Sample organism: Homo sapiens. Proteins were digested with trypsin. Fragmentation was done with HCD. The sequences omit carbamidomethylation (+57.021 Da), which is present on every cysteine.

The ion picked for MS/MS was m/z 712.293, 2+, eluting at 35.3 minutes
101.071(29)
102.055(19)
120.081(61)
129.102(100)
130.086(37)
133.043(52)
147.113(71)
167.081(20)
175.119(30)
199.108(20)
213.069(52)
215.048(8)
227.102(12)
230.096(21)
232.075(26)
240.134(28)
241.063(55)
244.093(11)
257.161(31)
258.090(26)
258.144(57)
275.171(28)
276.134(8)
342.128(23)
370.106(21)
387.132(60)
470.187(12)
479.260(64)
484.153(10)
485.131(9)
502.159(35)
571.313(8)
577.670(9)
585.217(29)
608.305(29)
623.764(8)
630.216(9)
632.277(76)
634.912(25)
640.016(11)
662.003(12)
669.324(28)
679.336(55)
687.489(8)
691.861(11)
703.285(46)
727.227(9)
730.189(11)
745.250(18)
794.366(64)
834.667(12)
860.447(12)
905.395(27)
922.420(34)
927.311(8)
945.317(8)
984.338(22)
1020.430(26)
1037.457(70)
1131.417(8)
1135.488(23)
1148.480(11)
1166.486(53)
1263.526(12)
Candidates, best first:
1. CPEDQDAEGFQK (0.99)
Modifications: only the fixed ones
Explained intensity: 76%
Bonds covered: 10 of 11
From protein: Cilia- and flagella-associated protein 65 (CFAP65, Q6ZU64)
Neutral mass: 1422.571 Da
Residues whose order the peaks leave open: G9-F10
Matched peaks:
* 129.10 = y1-H2O
* 632.28 = y11 2+
* 147.11 = y1
* 1037.46 = y9
* 479.26 = y4
* 794.37 = y7
* 120.08 = imm(F)
* 387.13 = b3
* 258.14 = y2-NH3
* 679.34 = y6
* 1166.49 = y10
* 133.04 = a1
* 703.29 = p-H2O 2+
* 130.09 = y1-NH3
* 502.16 = b4
* 922.42 = y8
* 257.16 = y2-H2O
* 585.22 = internal PEDQD
* 101.07 = imm(Q)
* 608.31 = y5
* 275.17 = y2
* 905.40 = y8-NH3
* 1020.43 = y9-NH3
* 258.09 = b2
* 342.13 = internal PED
* 984.34 = b9-H2O
* 230.10 = a2
* 199.11 = internal PE-CO
* 102.06 = imm(E)
* 745.25 = b6
* 227.10 = internal PE
* 470.19 = internal PEDQ
* 1148.48 = y10-H2O
* 244.09 = internal DQ
* 484.15 = b4-H2O
* 630.22 = b5
* 727.23 = b6-H2O
* 927.31 = b8-H2O
* 276.13 = internal FQ
* 623.76 = y11-NH3 2+
* 945.32 = b8